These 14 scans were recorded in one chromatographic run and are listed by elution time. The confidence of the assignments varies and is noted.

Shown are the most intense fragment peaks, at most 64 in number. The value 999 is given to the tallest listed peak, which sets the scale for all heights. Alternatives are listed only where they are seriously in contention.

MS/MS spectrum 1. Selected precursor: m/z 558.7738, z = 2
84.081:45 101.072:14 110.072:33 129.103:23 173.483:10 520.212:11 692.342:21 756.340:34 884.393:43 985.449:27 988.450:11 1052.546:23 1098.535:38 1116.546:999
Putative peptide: KM[Oxidation]EDVHQTL
Confidence: 90%
Modifications: oxidation on M2; Matched intensity: 93%; Cleavages seen: 5 of 8; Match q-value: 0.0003; Protein match: Breast cancer anti-estrogen resistance protein 1 (BCAR1, P56945); Position in protein: 547-555
Peak labels: 988.450 y_8; 520.212 b_4; 756.340 b_6; 884.393 b_7; 985.449 b_8; 692.342 b_6-CH4SO; 1116.546 p; 84.081 imm K-NH3; 101.072 imm Q; 110.072 imm H

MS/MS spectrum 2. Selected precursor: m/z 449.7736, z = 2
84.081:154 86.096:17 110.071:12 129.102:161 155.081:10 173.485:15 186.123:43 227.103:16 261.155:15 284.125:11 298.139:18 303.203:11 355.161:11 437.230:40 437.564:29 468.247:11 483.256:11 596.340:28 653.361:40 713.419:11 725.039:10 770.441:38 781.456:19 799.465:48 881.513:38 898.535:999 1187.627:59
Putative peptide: KGPEALGKV
Confidence: 90%
Modifications: none; Matched intensity: 73%; Cleavages seen: 6 of 8; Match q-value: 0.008; Protein match: Phosphatidylinositol 4-phosphate 3-kinase C2 domain-containing subunit alpha (PIK3C2A, O00443); Position in protein: 783-791
Peak labels: 303.203 y_3; 713.419 y_7; 770.441 y_8; 186.123 b_2; 483.256 b_5; 596.340 b_6; 653.361 b_7; 781.456 b_8; 898.535 p; 84.081 imm K-NH3; 86.096 imm L/I

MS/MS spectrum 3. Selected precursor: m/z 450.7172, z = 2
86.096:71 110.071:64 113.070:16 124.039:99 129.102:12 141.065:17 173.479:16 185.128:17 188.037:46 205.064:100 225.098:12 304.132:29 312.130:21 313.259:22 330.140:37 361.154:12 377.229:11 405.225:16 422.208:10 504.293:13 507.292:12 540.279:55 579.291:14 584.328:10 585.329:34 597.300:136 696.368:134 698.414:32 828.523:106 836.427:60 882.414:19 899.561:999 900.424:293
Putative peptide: GM[Oxidation]VGPLHSS
Confidence: 99%
Modifications: oxidation on M2; Matched intensity: 40%; Cleavages seen: 5 of 8; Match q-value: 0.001; Protein match: Neurogenic locus notch homolog protein 1 (NOTCH1, P46531); Position in protein: 2345-2353
Peak labels: 330.140 y_3; 540.279 y_5; 597.300 y_6; 696.368 y_7; 422.208 y_8 2+; 205.064 b_2; 304.132 b_3; 361.154 b_4; 312.130 y_3-H2O; 579.291 y_6-H2O; 141.065 b_2-CH4SO; 507.292 b_6-CH4SO; 900.424 p; 405.225 internal GPLH; 86.096 imm L/I; 110.071 imm H

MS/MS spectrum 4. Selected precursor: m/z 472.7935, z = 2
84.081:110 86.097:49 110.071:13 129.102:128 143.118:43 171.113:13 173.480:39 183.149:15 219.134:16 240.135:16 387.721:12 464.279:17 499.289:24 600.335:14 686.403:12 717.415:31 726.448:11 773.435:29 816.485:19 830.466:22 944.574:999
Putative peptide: KVQLKETV
Confidence: 35%
Lower-ranked matches: KVAPTTKTV (25%); KVAGEKITV (20%)
Another sequence also explains some of the peaks.
Peak labels, assuming the first: 219.134 y_2; 717.415 y_6; 816.485 y_7; 726.448 b_6; 464.279 p-NH3 2+; 944.574 p; 84.081 imm K-NH3; 86.097 imm L/I

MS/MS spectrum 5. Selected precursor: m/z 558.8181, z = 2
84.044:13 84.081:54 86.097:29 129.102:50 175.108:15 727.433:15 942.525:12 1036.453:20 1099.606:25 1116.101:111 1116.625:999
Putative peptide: KLKEDISQGV
Confidence: 60%
Peak labels: 175.108 y_2; 727.433 b_6; 942.525 b_8; 1116.625 p; 84.044 imm E-H2O; 84.081 imm K-NH3; 86.097 imm L/I

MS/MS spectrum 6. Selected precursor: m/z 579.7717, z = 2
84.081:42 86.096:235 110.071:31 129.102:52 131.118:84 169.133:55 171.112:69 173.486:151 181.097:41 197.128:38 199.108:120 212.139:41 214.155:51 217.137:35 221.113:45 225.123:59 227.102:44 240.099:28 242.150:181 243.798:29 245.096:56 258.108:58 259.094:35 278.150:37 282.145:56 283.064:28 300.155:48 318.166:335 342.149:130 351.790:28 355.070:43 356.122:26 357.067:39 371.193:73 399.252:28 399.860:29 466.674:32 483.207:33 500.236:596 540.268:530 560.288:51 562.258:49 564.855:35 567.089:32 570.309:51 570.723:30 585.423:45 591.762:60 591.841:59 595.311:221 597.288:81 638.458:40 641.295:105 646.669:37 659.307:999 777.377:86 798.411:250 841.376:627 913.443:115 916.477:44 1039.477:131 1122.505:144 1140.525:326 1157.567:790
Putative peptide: LQEEPPM[Oxidation]PTT
Confidence: 99%
Modifications: oxidation on M7; Matched intensity: 56%; Cleavages seen: 7 of 9; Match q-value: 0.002; Protein match: Inositol-3-phosphate synthase 1 (ISYNA1, Q9NPH2); Position in protein: 549-558
Peak labels: 221.113 y_2; 318.166 y_3; 562.258 y_5; 659.307 y_6; 242.150 b_2; 371.193 b_3; 500.236 b_4; 597.288 b_5; 841.376 b_7; 1039.477 b_9; 300.155 y_3-H2O; 595.311 y_6-CH4SO; 641.295 y_6-H2O; 225.123 b_2-NH3; 483.207 b_4-NH3; 777.377 b_7-CH4SO; 214.155 a_2; 171.112 internal PT-CO; 181.097 internal PT-H2O; 199.108 internal PT; 227.102 internal EP; 240.099 internal QE-H2O; 245.096 internal PM[Oxidation]; 258.108 internal QE; 259.094 internal EE; 342.149 internal PPM[Oxidation]; 86.096 imm L/I

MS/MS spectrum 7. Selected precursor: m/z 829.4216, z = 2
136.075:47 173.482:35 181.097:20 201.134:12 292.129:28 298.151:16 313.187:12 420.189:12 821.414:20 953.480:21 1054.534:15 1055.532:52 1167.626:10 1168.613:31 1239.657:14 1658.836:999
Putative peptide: YQQALTSAQLQQHAA
Confidence: 90%
Modifications: none; Matched intensity: 11%; Cleavages seen: 6 of 14; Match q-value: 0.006; Protein match: Muscleblind-like protein 2 (MBNL2, Q5VZF2); Position in protein: 301-315
Peak labels: 298.151 y_3; 953.480 y_9; 1054.534 y_10; 1167.626 y_11; 292.129 b_2; 420.189 b_3; 136.075 imm Y

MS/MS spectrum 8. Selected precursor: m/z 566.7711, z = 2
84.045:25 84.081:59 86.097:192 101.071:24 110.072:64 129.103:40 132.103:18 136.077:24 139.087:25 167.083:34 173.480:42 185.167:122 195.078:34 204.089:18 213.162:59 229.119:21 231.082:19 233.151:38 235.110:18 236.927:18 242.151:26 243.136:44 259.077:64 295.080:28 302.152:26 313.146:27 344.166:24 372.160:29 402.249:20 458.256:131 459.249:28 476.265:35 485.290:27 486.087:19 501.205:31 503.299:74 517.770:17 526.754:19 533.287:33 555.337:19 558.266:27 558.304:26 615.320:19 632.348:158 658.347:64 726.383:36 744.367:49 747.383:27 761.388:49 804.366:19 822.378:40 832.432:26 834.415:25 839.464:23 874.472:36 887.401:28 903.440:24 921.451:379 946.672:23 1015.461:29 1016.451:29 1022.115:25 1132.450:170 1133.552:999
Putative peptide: [Gln->pyro-Glu]-QM[Oxidation]LEETRQV
Confidence: 99%
Modifications: cyclisation to pyroglutamate on the N-terminus and oxidation on M2; Matched intensity: 25%; Cleavages seen: 7 of 8; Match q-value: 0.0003; Protein match: Sodium/myo-inositol cotransporter (SLC5A3, P53794); Position in protein: 686-694
Peak labels: 402.249 y_3; 503.299 y_4; 632.348 y_5; 761.388 y_6; 874.472 y_7; 259.077 b_2; 372.160 b_3; 501.205 b_4; 887.401 b_7; 1015.461 b_8; 229.119 y_2-NH3; 485.290 y_4-H2O; 615.320 y_5-NH3; 744.367 y_6-NH3; 195.078 b_2-CH4SO; 84.045 a_1; 231.082 a_2; 344.166 a_3; 558.266 p-NH3 2+; 86.097 imm L/I; 101.071 imm Q

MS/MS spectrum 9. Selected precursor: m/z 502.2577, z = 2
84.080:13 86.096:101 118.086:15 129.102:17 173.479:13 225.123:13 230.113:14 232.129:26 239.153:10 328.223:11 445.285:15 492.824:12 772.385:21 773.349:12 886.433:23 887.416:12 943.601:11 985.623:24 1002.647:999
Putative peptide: TQAEQTLNV
Confidence: 90%
Modifications: none; Matched intensity: 15%; Cleavages seen: 3 of 8; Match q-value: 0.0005; Protein match: Dystonin (DST, Q03001); Position in protein: 6612-6620
Peak labels: 118.086 y_1; 232.129 y_2; 230.113 b_2; 772.385 b_7; 886.433 b_8; 86.096 imm L/I

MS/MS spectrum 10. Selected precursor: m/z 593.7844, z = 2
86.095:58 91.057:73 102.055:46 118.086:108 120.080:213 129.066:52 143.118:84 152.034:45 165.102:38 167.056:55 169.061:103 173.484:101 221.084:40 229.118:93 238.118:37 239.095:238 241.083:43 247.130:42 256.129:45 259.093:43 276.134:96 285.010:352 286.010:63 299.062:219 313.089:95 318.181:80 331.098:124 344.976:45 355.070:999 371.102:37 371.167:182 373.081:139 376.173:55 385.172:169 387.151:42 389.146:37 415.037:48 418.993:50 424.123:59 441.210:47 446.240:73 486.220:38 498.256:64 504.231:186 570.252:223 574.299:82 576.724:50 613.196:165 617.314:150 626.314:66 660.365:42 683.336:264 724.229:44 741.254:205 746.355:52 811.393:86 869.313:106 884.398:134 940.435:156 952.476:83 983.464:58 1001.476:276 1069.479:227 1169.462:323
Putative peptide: GQPSAEIQEEV
Confidence: 99%
Modifications: none; Matched intensity: 35%; Cleavages seen: 7 of 10; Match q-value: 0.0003; Protein match: Inactive tyrosine-protein kinase 7 (PTK7, Q13308); Position in protein: 757-767
Peak labels: 118.086 y_1; 247.130 y_2; 376.173 y_3; 504.231 y_4; 617.314 y_5; 746.355 y_6; 1001.476 y_9; 441.210 b_5; 570.252 b_6; 683.336 b_7; 811.393 b_8; 940.435 b_9; 1069.479 b_10; 229.118 y_2-H2O; 486.220 y_4-H2O; 983.464 y_9-H2O; 169.061 b_2-NH3; 238.118 internal PSA-H2O; 256.129 internal PSA; 385.172 internal PSAE; 387.151 internal QEE; 498.256 internal PSAEI; 626.314 internal PSAEIQ; 86.095 imm L/I; 102.055 imm E

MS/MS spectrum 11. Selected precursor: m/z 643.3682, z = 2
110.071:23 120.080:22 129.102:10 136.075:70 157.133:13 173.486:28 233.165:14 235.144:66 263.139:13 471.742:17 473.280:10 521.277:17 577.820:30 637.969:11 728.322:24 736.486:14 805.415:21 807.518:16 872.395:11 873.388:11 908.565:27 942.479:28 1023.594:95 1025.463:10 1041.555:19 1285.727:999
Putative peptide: YVDTAVRHVLL
Confidence: 99%
Modifications: none; Matched intensity: 90%; Cleavages seen: 8 of 10; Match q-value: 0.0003; Protein match: Small ribosomal subunit protein uS3 (RPS3, P23396); Position in protein: 167-177
Peak labels: 736.486 y_6; 807.518 y_7; 908.565 y_8; 1023.594 y_9; 263.139 b_2; 805.415 b_7; 942.479 b_8; 471.742 b_8 2+; 1041.555 b_9; 521.277 b_9 2+; 577.820 b_10 2+; 235.144 a_2; 1285.727 p; 110.071 imm H; 136.075 imm Y

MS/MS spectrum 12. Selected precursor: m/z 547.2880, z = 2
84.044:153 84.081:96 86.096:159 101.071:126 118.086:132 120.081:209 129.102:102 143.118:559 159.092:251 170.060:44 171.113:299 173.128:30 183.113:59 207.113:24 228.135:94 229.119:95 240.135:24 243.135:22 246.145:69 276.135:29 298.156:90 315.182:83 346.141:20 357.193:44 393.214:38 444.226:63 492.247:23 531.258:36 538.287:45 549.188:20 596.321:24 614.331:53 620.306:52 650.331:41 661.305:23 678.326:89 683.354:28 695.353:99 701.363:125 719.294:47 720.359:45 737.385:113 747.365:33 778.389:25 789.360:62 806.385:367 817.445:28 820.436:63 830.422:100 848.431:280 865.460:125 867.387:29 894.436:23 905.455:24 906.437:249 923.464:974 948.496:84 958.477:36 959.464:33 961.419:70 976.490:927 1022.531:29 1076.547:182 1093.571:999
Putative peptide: AVWKESFQV
Confidence: 99%
Modifications: none; Matched intensity: 78%; Cleavages seen: 7 of 8; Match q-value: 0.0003; Protein match: Fanconi anemia group B protein (FANCB, Q8NB91); Position in protein: 310-318
Peak labels: 118.086 y_1; 246.145 y_2; 393.214 y_3; 737.385 y_6; 923.464 y_7; 1022.531 y_8; 171.113 b_2; 357.193 b_3; 614.331 b_5; 701.363 b_6; 848.431 b_7; 976.490 b_8; 228.135 y_2-H2O; 229.119 y_2-NH3; 720.359 y_6-NH3; 905.455 y_7-H2O; 906.437 y_7-NH3; 596.321 b_5-H2O; 683.354 b_6-H2O; 830.422 b_7-H2O; 958.477 b_8-H2O; 959.464 b_8-NH3; 143.118 a_2; 820.436 a_7; 948.496 a_8; 538.287 p-H2O 2+; 1093.571 p; 276.135 internal FQ; 315.182 internal WK; 444.226 internal WKE; 492.247 internal KESF; 531.258 internal WKES; 84.044 imm E-H2O; 84.081 imm K-NH3; 101.071 imm Q; 120.081 imm F; 159.092 imm W

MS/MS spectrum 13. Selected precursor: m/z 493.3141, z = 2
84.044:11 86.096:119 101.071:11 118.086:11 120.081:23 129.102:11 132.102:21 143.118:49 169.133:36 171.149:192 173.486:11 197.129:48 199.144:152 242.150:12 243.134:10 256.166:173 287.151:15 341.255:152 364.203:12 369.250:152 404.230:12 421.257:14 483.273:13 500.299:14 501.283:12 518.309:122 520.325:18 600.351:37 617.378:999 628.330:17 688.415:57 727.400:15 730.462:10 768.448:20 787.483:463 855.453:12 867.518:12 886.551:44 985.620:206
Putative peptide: VVGIPVFRV
Confidence: 99%
Modifications: none; Matched intensity: 87%; Cleavages seen: 7 of 8; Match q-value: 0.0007; Protein match: U6 snRNA (guanine-N(2))-methyltransferase THUMPD2 (THUMPD2, Q9BTF0); Position in protein: 261-269
Peak labels: 118.086 y_1; 421.257 y_3; 520.325 y_4; 617.378 y_5; 730.462 y_6; 787.483 y_7; 886.551 y_8; 199.144 b_2; 256.166 b_3; 369.250 b_4; 404.230 y_3-NH3; 600.351 y_5-NH3; 171.149 a_2; 341.255 a_4; 985.620 p; 169.133 internal PV-CO; 197.129 internal PV; 500.299 internal PVFR; 86.096 imm L/I; 120.081 imm F

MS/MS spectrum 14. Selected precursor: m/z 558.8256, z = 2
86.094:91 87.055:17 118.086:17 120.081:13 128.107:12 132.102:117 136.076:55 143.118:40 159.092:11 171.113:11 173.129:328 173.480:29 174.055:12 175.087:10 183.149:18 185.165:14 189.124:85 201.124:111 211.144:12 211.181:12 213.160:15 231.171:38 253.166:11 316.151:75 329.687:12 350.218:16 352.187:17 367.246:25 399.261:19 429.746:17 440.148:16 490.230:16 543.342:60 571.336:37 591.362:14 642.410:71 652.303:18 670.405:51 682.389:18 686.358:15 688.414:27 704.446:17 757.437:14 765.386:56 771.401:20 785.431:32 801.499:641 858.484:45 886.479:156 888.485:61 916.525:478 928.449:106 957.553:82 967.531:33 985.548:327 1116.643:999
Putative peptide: SLDPLRGFVL
Confidence: 99%
Modifications: none; Matched intensity: 78%; Cleavages seen: 7 of 9; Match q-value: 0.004; Protein match: Frizzled-2 (FZD2, Q14332); Position in protein: 408-417
Peak labels: 132.102 y_1; 231.171 y_2; 591.362 y_5; 704.446 y_6; 801.499 y_7; 916.525 y_8; 201.124 b_2; 316.151 b_3; 682.389 b_6; 886.479 b_8; 985.548 b_9; 967.531 b_9-H2O; 173.129 a_2; 858.484 a_8; 957.553 a_9; 1116.643 p; 183.149 internal PL-CO; 211.144 internal PL; 367.246 internal PLR; 571.336 internal PLRGF; 670.405 internal PLRGFV; 120.081 imm F
Likely also present: VLYEM[Oxidation]LYGL [z=2] - 189.124 y_2; 213.160 b_2; 352.187 y_3; 652.303 b_5; 765.386 b_6; 928.449 b_7

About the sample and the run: The analysed material came from Homo sapiens. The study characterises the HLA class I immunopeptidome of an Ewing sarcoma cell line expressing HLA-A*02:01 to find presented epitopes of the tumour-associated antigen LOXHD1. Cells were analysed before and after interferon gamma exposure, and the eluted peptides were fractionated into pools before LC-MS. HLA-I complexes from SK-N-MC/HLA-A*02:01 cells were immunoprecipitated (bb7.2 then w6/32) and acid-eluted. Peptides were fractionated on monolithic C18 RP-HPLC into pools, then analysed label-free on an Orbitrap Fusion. Recorded for this sample: run type: fraction series; strain: SK-N-MC expressing HLA-A*02:01; material: cells; health: Ewing sarcoma; treatment: untreated; extract: HLA class I peptides (bb7.2 immunoprecipitation); fraction: 3. Take into account that no protease digestion was applied to these peptides. These spectra were measured on Orbitrap Fusion.